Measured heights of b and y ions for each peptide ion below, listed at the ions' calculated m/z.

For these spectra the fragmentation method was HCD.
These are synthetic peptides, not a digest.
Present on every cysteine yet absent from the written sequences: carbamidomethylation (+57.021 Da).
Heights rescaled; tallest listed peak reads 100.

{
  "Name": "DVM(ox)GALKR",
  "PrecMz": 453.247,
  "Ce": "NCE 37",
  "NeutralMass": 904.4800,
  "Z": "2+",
  "mz": [175.119, 215.103, 244.171, 272.682, 303.214, 346.200, 395.734, 416.298, 487.335, 544.357, 691.392],
  "h": [72.36, 39.36, 5.32, 4.25, 6.38, 19.15, 4.25, 18.09, 13.83, 100.00, 30.86],
  "label": ["y1", "b2", "y4 2+", "y5 2+", "y2", "y6 2+", "y7 2+", "y3", "y4", "y5", "y6"]
}

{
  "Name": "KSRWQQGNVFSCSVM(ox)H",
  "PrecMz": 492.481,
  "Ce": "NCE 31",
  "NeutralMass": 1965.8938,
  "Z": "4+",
  "mz": [156.077, 245.110, 303.112, 325.125, 368.641, 402.181, 407.720, 436.230, 440.227, 489.213, 493.252, 542.786, 616.320, 649.243, 659.836, 686.373, 736.275, 814.432, 883.344, 985.496, 1084.565],
  "h": [47.00, 2.00, 23.00, 7.00, 5.00, 10.00, 3.00, 5.00, 5.00, 30.00, 87.99, 100.00, 12.00, 15.00, 6.00, 3.00, 30.00, 2.00, 2.00, 4.00, 1.00],
  "label": ["y1", "y4 2+", "y2", "y5 2+", "y6 2+", "y3", "b6 2+", "b7 2+", "b11 3+", "y4", "b8 2+", "b9 2+", "b10 2+", "y5", "b11 2+", "b5", "y6", "b6", "y7", "b8", "b9"]
}

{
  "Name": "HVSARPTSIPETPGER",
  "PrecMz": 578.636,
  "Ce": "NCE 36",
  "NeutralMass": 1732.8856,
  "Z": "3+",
  "mz": [175.119, 237.135, 276.156, 393.193, 418.722, 458.236, 475.264, 559.283, 588.312, 688.326, 705.870, 749.386, 785.379, 798.921, 836.437, 949.521, 985.495, 1183.595],
  "h": [21.00, 38.99, 3.00, 12.00, 10.00, 23.00, 7.00, 26.00, 5.00, 10.00, 4.00, 100.00, 52.98, 70.02, 8.00, 14.00, 3.00, 18.01],
  "label": ["y1", "b2", "b5 2+", "y7 2+", "b8 2+", "y4", "b9 2+", "y5", "b11 2+", "y6", "y13 2+", "y14 2+", "y7", "y15 2+", "b8", "b9", "y9", "y11"]
}

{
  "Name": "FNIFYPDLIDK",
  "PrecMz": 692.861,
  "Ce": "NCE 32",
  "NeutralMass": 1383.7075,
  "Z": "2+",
  "mz": [147.113, 262.119, 375.203, 432.229, 488.308, 522.271, 603.335, 700.388, 863.451, 1010.519, 1123.603, 1237.646],
  "h": [2.00, 100.00, 18.99, 3.00, 12.00, 1.00, 4.00, 56.01, 34.01, 30.00, 11.00, 1.00],
  "label": ["y1", "b2", "b3", "y7 2+", "y4", "b4", "y5", "y6", "y7", "y8", "y9", "y10"]
}

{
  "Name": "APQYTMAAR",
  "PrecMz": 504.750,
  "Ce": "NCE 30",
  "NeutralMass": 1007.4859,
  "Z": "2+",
  "mz": [169.097, 175.119, 246.156, 275.144, 297.156, 317.193, 420.705, 448.234, 460.219, 469.232, 549.281, 712.345, 840.403, 937.456],
  "h": [18.99, 8.00, 3.00, 2.00, 7.00, 12.00, 2.00, 17.00, 10.00, 91.02, 47.00, 100.00, 68.02, 6.00],
  "label": ["b2", "y1", "y2", "y5 2+", "b3", "y3", "y7 2+", "y4", "b4", "y8 2+", "y5", "y6", "y7", "y8"]
}

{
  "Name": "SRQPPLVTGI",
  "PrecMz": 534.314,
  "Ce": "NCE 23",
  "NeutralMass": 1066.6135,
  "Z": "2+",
  "mz": [132.102, 189.123, 244.140, 290.171, 340.198, 372.199, 389.239, 389.732, 440.256, 468.767, 599.376, 679.389, 696.429, 778.457, 824.488, 879.505, 936.526],
  "h": [9.00, 29.00, 3.00, 60.99, 2.00, 7.00, 7.00, 15.00, 32.01, 17.00, 2.00, 24.00, 7.00, 100.00, 1.00, 34.01, 16.00],
  "label": ["y1", "y2", "b2", "y3", "b6 2+", "b3", "y4", "b7 2+", "b8 2+", "b9 2+", "y6", "b6", "y7", "b7", "y8", "b8", "b9"]
}